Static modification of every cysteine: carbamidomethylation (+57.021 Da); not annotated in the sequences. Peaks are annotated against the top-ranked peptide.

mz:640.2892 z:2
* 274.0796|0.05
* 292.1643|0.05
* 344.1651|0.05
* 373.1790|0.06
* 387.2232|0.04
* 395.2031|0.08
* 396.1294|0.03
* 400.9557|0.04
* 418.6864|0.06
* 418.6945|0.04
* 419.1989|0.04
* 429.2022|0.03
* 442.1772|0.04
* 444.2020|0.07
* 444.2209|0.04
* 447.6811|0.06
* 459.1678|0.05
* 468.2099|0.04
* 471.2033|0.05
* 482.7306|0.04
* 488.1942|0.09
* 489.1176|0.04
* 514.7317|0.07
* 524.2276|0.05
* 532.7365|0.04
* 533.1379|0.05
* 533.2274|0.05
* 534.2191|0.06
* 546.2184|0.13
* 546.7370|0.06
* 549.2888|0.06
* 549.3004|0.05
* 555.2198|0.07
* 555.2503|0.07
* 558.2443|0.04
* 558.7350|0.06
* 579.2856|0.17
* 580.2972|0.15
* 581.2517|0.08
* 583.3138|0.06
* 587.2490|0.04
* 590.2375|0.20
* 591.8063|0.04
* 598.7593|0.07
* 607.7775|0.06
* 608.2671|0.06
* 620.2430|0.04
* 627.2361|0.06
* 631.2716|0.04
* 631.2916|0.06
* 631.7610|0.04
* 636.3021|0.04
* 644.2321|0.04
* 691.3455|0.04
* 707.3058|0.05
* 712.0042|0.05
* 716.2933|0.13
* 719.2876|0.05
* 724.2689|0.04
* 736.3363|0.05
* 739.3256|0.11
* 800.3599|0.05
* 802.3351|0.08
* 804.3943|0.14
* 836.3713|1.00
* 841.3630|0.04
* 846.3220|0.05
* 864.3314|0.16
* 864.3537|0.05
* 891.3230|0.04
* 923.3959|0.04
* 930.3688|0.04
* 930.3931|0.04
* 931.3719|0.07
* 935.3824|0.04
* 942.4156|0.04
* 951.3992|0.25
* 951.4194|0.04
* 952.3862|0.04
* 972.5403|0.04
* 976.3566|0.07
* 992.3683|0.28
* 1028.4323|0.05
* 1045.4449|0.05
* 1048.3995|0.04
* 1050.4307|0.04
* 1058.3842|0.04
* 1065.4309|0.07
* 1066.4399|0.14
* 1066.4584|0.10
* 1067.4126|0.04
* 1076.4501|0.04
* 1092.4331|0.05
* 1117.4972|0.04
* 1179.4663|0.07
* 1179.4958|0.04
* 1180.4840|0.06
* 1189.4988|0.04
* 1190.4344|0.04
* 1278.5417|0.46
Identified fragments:
| m/z | ion |
|---|---|
| 395.2031 | y3 +GYR |
| 579.2856 | y5 +PS |
| 739.3256 | y6 +C |
| 836.3713 | y7 +P |
| 418.6864 | y7^2 |
| 951.3992 | y8 +D |
| 1065.4309 | y9 +N |
| 533.2274 | y9^2 |
| 444.2020 | b4 |
| 942.4156 | b9 |
| 1048.3995 | y9-17 |
| 581.2517 | y10-17^2 |
| 524.2276 | b5-17 |
| 631.2916 | prec-18^2 |
| 442.1772 | int. PCPS |
Call: TINDPCPSGYR [99%]
Molecular formula: C53H82N16O19S
Calculated monoisotopic mass: 1278.5663 Da
Mass error: -1.9 ppm
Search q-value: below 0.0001
Organism: Chryseobacterium nematophagum

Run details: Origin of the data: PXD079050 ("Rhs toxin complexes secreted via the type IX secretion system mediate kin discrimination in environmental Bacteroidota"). The sample was obtained from Chryseobacterium nematophagum. Sample conditions: material: culture supernatant (secreted proteins); genotype: wild type; time: overnight culture; extract: TCA precipitation. The sample was digested using trypsin. Tandem mass spectra were obtained on timsTOF HT.